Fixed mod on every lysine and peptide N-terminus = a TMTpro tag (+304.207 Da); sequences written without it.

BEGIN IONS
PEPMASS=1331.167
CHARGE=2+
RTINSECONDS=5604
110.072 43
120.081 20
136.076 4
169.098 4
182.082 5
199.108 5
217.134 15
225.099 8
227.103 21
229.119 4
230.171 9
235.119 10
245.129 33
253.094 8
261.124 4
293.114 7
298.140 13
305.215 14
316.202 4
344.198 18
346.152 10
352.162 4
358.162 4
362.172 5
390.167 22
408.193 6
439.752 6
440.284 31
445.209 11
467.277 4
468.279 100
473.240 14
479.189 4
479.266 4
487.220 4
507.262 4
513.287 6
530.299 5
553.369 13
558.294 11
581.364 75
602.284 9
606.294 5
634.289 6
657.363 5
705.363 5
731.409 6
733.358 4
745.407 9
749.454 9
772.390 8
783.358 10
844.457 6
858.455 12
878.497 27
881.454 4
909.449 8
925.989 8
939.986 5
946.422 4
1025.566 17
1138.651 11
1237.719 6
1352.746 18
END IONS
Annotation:
468.279	b1
581.364	b2
110.072	imm(H)
245.129	int PF
440.284	a1
878.497	b5
390.167	int PEY
227.103	int PE
120.081	imm(F)
344.198	int PFV
1352.746	b9
1025.566	b6
217.134	int PF-CO
473.240	int PFVE
305.215	intact tag
553.369	a2
298.140	int PAE
858.455	b12^2
558.294	int PAEFL
1138.651	b7
445.209	int PAEF
783.358	y6
235.119	int HP
749.454	b4
745.407	b10^2
602.284	int PFVEE
253.094	int DH
225.099	int DH-CO
293.114	y2-H2O
408.193	int YPF
1237.719	b8
634.289	int PEYPF
182.082	y1
199.108	int PE-CO
657.363	int PAEFLV
939.986	b13^2
229.119	int VE
352.162	int VDH
358.162	int VEE
136.076	imm(Y)
479.189	int DHPE
733.358	int PEYPFV
487.220	int PEYP
946.422	y7
507.262	int YPFV
169.098	int PA
261.124	int YP
Best candidate: YLPAEFLVDHPEYPFVEEY
Probability: 99%
Mods: only the fixed ones
Elemental formula: C123[13C]7H178N22[15N]2O36
Protein match: Aldo-keto reductase family 1 member C13 (Akr1c13, Q8VC28)
Observed mass: 2660.319 Da

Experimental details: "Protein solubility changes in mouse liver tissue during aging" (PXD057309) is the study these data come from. The biological material was derived from Mus musculus. Liver fractions run on short gels, in-gel trypsin digestion, TMT 18-plex labelling, pooled, basic pH reverse-phase offline fractionation, nano C18 acidic LC-MS/MS (90 min) in data-dependent HCD mode. Protease for the digest: trypsin. The instrument in this experiment was Orbitrap Exploris 480; ions were fragmented by HCD.